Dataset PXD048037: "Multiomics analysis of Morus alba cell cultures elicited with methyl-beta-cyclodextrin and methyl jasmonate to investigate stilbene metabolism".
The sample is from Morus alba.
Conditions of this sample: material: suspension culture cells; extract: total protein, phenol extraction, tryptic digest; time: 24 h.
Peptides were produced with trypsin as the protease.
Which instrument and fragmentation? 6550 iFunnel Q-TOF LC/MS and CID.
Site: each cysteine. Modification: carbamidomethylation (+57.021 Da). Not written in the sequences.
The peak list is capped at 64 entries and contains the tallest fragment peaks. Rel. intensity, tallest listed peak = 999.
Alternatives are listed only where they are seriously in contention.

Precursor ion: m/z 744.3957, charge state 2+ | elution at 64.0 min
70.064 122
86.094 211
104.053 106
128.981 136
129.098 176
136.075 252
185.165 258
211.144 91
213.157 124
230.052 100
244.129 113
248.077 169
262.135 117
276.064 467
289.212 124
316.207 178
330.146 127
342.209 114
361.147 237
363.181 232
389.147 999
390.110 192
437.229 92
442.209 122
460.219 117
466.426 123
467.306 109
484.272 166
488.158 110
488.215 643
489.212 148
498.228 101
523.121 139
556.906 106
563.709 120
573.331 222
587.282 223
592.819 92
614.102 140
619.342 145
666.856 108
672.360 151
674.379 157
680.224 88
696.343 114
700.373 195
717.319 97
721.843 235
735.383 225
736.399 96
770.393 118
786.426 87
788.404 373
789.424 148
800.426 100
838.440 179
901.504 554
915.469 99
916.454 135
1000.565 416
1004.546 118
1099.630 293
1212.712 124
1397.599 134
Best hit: no peptide assigned